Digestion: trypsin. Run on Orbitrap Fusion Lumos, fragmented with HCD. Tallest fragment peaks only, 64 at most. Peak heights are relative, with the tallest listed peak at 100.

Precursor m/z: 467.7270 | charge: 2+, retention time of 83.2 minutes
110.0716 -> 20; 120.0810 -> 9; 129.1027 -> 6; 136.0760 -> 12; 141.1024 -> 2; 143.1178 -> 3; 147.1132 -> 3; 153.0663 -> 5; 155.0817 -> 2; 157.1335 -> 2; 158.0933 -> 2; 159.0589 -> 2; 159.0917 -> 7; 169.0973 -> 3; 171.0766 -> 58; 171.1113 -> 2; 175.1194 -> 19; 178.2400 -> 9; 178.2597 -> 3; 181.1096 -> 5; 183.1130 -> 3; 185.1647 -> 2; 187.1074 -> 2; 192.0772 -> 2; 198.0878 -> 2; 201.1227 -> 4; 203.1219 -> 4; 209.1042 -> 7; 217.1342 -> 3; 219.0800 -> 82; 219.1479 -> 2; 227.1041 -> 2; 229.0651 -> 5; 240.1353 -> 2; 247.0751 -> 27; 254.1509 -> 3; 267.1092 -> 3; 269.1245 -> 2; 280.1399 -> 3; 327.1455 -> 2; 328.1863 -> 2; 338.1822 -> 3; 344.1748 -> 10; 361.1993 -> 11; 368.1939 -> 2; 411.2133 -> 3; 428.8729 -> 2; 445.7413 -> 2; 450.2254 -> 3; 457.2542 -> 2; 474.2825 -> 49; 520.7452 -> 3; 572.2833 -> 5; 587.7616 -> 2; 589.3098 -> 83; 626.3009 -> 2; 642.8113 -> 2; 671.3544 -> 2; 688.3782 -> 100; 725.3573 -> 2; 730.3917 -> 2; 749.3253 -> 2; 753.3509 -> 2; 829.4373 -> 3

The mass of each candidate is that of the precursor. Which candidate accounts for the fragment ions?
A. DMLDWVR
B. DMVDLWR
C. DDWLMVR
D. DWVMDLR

B: DMVDLWR. Matching b and y ions: 3 for A, 6 for B, 1 for C and 1 for D.

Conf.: 99%
What each peak is:
y1 175.1194
y2 361.1993
y3 474.2825
y4 589.3098
y5 688.3782
b2 247.0751
y1-NH3 158.0933
y2-NH3 344.1748
y3-NH3 457.2542
y4-NH3 572.2833
y5-NH3 671.3544
b2-H2O 229.0651
a2 219.0800
VDL internal 328.1863
immonium W 159.0917